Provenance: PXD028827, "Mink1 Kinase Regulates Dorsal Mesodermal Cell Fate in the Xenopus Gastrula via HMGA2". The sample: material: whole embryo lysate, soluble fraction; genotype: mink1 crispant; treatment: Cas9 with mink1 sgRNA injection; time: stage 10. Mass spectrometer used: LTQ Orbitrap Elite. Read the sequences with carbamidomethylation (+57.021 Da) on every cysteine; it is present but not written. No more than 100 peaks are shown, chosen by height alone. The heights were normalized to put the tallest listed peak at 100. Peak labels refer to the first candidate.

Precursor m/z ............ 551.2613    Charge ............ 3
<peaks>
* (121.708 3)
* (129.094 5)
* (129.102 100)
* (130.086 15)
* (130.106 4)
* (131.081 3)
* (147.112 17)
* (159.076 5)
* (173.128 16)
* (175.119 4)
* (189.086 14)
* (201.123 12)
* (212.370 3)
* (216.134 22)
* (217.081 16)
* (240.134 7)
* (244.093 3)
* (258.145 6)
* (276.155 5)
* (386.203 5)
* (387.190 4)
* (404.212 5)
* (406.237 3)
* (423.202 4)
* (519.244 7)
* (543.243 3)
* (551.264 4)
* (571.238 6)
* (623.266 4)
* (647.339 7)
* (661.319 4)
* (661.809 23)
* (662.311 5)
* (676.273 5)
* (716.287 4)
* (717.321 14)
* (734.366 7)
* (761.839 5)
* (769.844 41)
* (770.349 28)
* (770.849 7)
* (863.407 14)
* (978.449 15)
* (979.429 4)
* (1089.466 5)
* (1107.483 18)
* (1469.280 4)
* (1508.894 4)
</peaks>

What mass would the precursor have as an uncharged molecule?
Using (m/z − 1.00728) × 3, the mass is 1650.762 Da.

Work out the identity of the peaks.
129.102 y(1)-H2O, 769.844 y(13)++, 770.349 y(13)++ M+1, 661.809 y(11)++, 216.134 int SK, 1107.483 y(9), 147.112 y(1), 217.081 int SE, 173.128 a(2), 978.449 y(8), 130.086 y(1)-NH3, 189.086 int SE-CO, 863.407 y(7), 201.123 b(2), 770.849 y(13)++ M+2, 519.244 y(4), 647.339 y(5), 734.366 y(6), 258.145 y(2)-H2O, 1089.466 y(9)-H2O, 276.155 y(2), 386.203 y(3)-H2O, 662.311 y(11)++ M+1, 404.212 y(3), 130.106 y(1)-H2O M+1, 551.264 precursor+++, 423.202 y(7)-H2O++, 387.190 y(3)-NH3, 244.093 int DQ

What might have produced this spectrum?
ISESKEN[Deamidated]ESKDQEK
Match probability: 0.99